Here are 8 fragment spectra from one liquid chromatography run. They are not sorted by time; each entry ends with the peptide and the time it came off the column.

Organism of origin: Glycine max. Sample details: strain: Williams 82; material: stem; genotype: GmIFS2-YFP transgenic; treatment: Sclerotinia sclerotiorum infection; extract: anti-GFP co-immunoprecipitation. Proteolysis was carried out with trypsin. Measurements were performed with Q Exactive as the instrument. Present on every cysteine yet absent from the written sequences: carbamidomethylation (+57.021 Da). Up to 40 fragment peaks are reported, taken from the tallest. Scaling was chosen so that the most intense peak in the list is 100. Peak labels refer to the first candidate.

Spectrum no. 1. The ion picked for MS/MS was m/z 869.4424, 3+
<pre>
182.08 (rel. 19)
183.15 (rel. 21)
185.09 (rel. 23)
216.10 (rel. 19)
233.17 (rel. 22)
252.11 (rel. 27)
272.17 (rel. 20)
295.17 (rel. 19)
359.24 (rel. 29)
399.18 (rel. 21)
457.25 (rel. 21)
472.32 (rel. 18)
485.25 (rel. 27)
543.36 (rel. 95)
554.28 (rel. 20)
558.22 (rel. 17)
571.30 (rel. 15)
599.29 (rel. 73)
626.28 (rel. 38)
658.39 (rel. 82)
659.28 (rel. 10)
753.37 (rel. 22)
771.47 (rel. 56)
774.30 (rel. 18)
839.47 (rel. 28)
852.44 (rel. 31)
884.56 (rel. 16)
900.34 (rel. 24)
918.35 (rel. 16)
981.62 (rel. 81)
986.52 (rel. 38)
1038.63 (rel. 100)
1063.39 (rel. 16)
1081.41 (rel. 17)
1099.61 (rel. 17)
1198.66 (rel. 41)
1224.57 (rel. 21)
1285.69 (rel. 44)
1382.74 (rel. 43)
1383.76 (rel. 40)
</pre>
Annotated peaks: 359.24 (y3 +AIR), 472.32 (y4 +I), 543.36 (y5 +A), 658.39 (y6 +D), 771.47 (y7 +L), 884.56 (y8 +L), 981.62 (y9 +P), 1038.63 (y10 +G), 1198.66 (y11 +C), 1285.69 (y12 +S), 1382.74 (y13 +P), 485.25 (b4), 599.29 (b5 +N), 753.37 (b7 +PG), 852.44 (b8 +V), 1224.57 (b11 +QED), 457.25 (a4), 571.30 (a5), 185.09 (internal PS), 252.11 (internal HN), 399.18 (internal FHN), 626.28 (internal PGVQED)
Sequences that fit:
  VTFHNPGVQEDPSCGPLLDAIAIR (99%)
Recorded at 38.3 min

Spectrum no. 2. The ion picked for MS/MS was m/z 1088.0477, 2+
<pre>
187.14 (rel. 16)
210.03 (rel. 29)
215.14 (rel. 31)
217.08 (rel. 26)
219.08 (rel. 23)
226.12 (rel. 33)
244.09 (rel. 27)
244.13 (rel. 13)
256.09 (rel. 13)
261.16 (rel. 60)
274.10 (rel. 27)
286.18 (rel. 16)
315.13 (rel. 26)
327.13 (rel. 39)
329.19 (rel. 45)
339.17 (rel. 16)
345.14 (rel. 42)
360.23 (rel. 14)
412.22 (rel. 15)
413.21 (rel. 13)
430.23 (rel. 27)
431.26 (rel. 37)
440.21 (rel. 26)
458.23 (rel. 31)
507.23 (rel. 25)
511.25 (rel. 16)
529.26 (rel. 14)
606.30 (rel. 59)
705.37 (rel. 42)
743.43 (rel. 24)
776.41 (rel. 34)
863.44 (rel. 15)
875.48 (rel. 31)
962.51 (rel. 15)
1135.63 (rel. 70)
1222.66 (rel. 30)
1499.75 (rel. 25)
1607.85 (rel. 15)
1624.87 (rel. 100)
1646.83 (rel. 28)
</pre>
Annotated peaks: 261.16 (y2 +NK), 360.23 (y3 +V), 431.26 (y4 +A), 743.43 (y7 +NVV), 1135.63 (y11), 1222.66 (y12 +S), 1499.75 (y14 +NY), 1646.83 (y15 +F), 244.09 (b3 +AGD), 345.14 (b4 +T), 458.23 (b5 +L), 529.26 (b6 +A), 244.13 (y2-NH3), 327.13 (b4-H2O), 440.21 (b5-H2O), 511.25 (b6-H2O), 430.23 (a5), 187.14 (internal TL-CO), 215.14 (internal TL), 217.08 (internal DT), 256.09 (internal GDT-H2O), 274.10 (internal GDT), 286.18 (internal TLA), 507.23 (internal PGTHN), 606.30 (internal PGTHNV)
Sequences that fit:
  AGDTLAFNYSPGTHNVVAVNK (99%)
Recorded at 18.0 min

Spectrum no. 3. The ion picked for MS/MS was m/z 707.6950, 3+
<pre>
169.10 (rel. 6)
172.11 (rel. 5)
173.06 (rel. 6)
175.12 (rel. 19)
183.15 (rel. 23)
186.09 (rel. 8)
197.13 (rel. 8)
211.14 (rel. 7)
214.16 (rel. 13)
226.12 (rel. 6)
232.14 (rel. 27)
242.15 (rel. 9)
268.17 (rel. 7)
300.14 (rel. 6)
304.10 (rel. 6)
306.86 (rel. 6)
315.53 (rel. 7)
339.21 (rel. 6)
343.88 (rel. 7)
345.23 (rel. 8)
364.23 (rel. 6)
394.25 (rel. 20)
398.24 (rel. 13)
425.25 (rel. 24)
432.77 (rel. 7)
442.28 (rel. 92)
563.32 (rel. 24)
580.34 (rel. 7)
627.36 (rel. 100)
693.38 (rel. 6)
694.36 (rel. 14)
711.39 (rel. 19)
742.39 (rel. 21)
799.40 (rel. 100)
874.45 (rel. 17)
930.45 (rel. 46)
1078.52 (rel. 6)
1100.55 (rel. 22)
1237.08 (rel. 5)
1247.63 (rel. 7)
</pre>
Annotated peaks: 175.12 (y1 +R), 232.14 (y2 +G), 345.23 (y3 +I), 442.28 (y4 +P), 627.36 (y6 +GQ), 742.39 (y7 +D), 799.40 (y8 +G), 930.45 (y9 +M), 1100.55 (y11 +GL), 1247.63 (y12 +F), 242.15 (b2 +QL), 580.34 (b6), 711.39 (b7 +M), 874.45 (b8 +Y), 425.25 (y4-NH3), 394.25 (b4-H2O), 563.32 (b6-NH3), 693.38 (b7-H2O), 694.36 (b7-NH3), 214.16 (a2), 169.10 (internal PA), 173.06 (internal GD), 183.15 (internal PI-CO), 186.09 (internal GQ), 211.14 (internal PI), 226.12 (internal QP), 268.17 (internal IGP), 300.14 (internal PAM), 304.10 (internal MGD), 339.21 (internal QPI)
Sequences that fit:
  QLIGPAMYFGLMGDGQPIGR (99%)
Recorded at 62.5 min

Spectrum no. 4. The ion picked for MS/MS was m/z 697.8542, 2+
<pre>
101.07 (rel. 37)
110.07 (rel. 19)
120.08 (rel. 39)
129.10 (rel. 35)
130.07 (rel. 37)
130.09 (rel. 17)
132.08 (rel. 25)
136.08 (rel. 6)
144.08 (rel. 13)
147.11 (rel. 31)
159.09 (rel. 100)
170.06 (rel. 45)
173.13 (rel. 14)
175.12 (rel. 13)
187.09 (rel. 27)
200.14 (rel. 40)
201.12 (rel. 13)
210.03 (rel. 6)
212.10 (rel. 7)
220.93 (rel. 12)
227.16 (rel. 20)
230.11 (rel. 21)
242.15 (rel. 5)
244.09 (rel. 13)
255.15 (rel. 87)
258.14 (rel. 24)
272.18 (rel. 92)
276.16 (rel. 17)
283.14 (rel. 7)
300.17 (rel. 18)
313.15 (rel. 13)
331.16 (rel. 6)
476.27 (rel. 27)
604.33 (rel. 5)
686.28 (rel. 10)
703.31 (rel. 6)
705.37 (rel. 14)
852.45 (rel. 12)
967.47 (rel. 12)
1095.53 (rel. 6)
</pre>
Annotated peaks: 147.11 (y1 +K), 276.16 (y2 +E), 476.27 (y4 +TV), 604.33 (y5 +Q), 705.37 (y6 +T), 852.45 (y7 +F), 967.47 (y8 +D), 1095.53 (y9 +Q), 300.17 (b2 +WL), 129.10 (y1-H2O), 130.09 (y1-NH3), 258.14 (y2-H2O), 272.18 (a2), 173.13 (internal TV-CO), 201.12 (internal TV), 212.10 (internal TQ-H2O), 230.11 (internal TQ), 244.09 (internal QD), 313.15 (internal TQT-H2O), 331.16 (internal TQT), 101.07 (imm(Q)), 120.08 (imm(F)), 159.09 (imm(W))
Sequences that fit:
  WLQDFTQTVEK (99%)
Recorded at 26.4 min

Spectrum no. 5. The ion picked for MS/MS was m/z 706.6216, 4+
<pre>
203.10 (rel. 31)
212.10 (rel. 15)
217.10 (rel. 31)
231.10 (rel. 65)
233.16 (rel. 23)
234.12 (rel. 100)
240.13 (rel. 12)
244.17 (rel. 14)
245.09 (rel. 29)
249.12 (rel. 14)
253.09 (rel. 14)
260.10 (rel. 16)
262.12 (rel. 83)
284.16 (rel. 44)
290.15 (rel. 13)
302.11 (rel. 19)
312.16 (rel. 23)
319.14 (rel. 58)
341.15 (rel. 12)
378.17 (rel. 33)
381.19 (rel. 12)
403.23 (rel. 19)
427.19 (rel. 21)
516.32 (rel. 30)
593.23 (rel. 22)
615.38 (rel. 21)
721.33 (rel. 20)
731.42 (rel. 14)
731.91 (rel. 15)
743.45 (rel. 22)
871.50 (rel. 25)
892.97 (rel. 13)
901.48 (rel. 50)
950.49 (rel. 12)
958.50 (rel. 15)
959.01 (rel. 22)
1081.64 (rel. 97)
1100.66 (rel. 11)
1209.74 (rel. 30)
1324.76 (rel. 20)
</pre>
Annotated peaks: 290.15 (y2 +DR), 403.23 (y3 +I), 516.32 (y4 +I), 615.38 (y5 +V), 743.45 (y6 +Q), 871.50 (y7 +Q), 1081.64 (y9 +PI), 1209.74 (y10 +K), 1324.76 (y11 +D), 731.42 (y12^2+ +H), 901.48 (y15^2+ +PNE), 958.50 (y16^2+ +N), 262.12 (b2 +NF), 319.14 (b3 +G), 892.97 (y15-NH3^2+), 245.09 (b2-NH3), 302.11 (b3-NH3), 234.12 (a2), 203.10 (internal TE-CO), 212.10 (internal NP), 231.10 (internal TE), 253.09 (internal HD), 341.15 (internal PNE), 378.17 (internal TEF), 381.19 (internal HDK), 593.23 (internal PNEHD), 721.33 (internal PNEHDK), 731.91 (y12^2+ 13C), 959.01 (y16^2+ 13C)
Sequences that fit:
  NFGVTEFINPNEHDKPIQQVIIDR (99%)
Recorded at 35.4 min

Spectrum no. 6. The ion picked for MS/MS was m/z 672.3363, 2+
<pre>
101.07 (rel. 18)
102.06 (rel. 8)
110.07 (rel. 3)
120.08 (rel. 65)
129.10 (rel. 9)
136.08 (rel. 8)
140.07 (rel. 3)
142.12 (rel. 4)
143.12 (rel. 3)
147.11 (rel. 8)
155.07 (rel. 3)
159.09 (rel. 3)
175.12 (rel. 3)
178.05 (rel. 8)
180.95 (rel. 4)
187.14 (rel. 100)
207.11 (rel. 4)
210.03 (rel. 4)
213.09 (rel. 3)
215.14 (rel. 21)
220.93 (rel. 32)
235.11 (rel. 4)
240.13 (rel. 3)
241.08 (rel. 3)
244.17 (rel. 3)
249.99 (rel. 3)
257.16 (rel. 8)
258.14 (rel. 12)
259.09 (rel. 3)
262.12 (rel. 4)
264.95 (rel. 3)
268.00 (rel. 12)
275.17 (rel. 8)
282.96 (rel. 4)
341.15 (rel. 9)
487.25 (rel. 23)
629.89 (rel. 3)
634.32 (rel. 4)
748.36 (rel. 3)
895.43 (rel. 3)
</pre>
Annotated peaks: 147.11 (y1 +K), 275.17 (y2 +Q), 487.25 (y4 +PD), 634.32 (y5 +F), 748.36 (y6 +N), 895.43 (y7 +F), 215.14 (b2 +TI), 129.10 (y1-H2O), 257.16 (y2-H2O), 258.14 (y2-NH3), 187.14 (a2), 207.11 (internal FS-CO), 213.09 (internal PD), 235.11 (internal FS), 262.12 (internal FN), 341.15 (internal PDQ), 101.07 (imm(Q)), 120.08 (imm(F))
Sequences that fit:
  TIFSFNFPDQK (99%)
Recorded at 39.5 min

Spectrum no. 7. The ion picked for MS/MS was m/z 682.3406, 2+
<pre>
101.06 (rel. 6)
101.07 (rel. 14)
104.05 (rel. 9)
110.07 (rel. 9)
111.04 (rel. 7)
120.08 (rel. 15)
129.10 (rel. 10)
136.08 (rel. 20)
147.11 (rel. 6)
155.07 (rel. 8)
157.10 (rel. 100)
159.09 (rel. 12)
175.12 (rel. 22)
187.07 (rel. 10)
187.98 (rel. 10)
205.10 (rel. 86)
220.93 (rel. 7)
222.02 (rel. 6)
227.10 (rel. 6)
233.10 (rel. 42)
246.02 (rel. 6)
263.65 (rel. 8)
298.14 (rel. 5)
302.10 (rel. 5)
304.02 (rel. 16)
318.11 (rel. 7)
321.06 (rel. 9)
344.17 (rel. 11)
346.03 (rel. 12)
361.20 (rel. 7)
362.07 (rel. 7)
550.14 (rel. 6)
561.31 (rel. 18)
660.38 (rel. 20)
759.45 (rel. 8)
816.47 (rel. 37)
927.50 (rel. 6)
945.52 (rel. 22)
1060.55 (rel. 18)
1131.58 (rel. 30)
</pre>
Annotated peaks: 175.12 (y1 +R), 361.20 (y2 +W), 561.31 (y4 +SL), 660.38 (y5 +V), 759.45 (y6 +V), 816.47 (y7 +G), 945.52 (y8 +E), 1060.55 (y9 +D), 1131.58 (y10 +A), 233.10 (b2 +TM), 344.17 (y2-NH3), 927.50 (y8-H2O), 205.10 (a2), 129.10 (internal GV-CO), 157.10 (internal GV), 187.07 (internal AD), 302.10 (internal DEG), 318.11 (internal MAD), 104.05 (imm(M)), 159.09 (imm(W))
Sequences that fit:
  TMADEGVVSLWR (99%)
Recorded at 32.9 min

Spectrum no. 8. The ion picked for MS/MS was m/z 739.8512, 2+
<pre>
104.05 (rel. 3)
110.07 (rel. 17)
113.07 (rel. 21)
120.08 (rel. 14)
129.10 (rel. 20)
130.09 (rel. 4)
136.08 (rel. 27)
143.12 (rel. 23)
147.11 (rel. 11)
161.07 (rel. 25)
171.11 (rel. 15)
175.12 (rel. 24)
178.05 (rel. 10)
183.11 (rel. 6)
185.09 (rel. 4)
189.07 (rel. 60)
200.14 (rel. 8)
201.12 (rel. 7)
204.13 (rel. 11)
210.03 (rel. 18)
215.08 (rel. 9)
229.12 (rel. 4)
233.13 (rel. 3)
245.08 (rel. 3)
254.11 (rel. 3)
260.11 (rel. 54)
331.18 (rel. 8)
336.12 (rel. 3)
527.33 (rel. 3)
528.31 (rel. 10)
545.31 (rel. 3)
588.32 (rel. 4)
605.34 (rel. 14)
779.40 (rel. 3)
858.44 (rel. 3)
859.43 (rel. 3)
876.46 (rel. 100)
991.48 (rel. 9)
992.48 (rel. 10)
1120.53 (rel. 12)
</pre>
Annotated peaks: 175.12 (y1 +R), 605.34 (y5), 779.40 (y7 +SS), 876.46 (y8 +P), 991.48 (y9 +D), 1120.53 (y10 +E), 189.07 (b2 +GM), 260.11 (b3 +A), 588.32 (y5-NH3), 858.44 (y8-H2O), 859.43 (y8-NH3), 161.07 (a2), 143.12 (internal AV-CO), 171.11 (internal AV), 185.09 (internal PS), 201.12 (internal VE-CO), 229.12 (internal VE), 245.08 (internal ED), 104.05 (imm(M)), 136.08 (imm(Y)), 992.48 (y9 13C)
Sequences that fit:
  GMAVEDPSSPYGLR (99%)
Recorded at 16.4 min